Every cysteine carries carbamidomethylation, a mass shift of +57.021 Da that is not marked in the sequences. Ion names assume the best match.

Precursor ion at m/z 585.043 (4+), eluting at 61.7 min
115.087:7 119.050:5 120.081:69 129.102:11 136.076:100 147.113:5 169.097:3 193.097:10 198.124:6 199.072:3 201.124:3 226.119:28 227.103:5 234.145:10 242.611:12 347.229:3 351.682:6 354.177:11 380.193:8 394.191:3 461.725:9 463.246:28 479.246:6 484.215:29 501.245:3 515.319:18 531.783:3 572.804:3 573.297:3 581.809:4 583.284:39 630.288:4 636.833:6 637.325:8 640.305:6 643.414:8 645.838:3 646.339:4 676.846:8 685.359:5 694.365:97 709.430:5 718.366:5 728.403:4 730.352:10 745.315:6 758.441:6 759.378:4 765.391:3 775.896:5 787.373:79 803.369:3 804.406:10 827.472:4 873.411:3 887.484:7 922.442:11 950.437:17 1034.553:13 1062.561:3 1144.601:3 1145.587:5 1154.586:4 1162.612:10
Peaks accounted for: 147.113 y_1; 234.145 y_2; 347.229 y_3; 515.319 y_5; 643.414 y_6; 758.441 y_7; 887.484 y_8; 1034.553 y_9; 1162.612 y_10; 581.809 y_10++; 645.838 y_11++; 694.365 y_12++; 463.246 y_12+++; 775.896 y_13++; 804.406 y_14++; 484.215 b_4; 242.611 b_4++; 583.284 b_5; 730.352 b_6; 787.373 b_7; 394.191 b_7++; 950.437 b_8; 129.102 y_1-H2O; 201.124 y_4-NH3++; 1144.601 y_10-H2O; 1145.587 y_10-NH3; 572.804 y_10-H2O++; 573.297 y_10-NH3++; 636.833 y_11-H2O++; 637.325 y_11-NH3++; 685.359 y_12-H2O++; 759.378 a_7; 922.442 a_8; 169.097 int PA; 198.124 int PQ-CO; 226.119 int PQ; 354.177 int PQQ; 501.245 int PQQF; 630.288 int PQQFE; 745.315 int PQQFED; 120.081 immonium F; 136.076 immonium Y; 646.339 y_11++ M+1
Sequence: PRDDVFGYPQQFEDKPALSK
Confidence: 0.99
Chemical formula: C106H157N27O33
Theoretical neutral mass: 2336.1437 Da
Explained intensity: 87%
Cleavages seen: 15 of 19
Observed mass: 2336.143 Da
Order taken from the database: P1-D4, P16-A17

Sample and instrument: Source organism: Homo sapiens. Experimental condition: strain: SH-SY5Y; material: cells; genotype: tetracycline-inducible TrkA expression, induced; treatment: NGF with and without cycloheximide, unstimulated control (SILAC mix); method: Q Exactive, triple SILAC labelling; extract: phosphopeptides, SCX fractionation and TiO2 enrichment; silac time points: 0 min, 120 min, 120 min with cycloheximide; fraction: SCX S13_S14. Frag. method: HCD.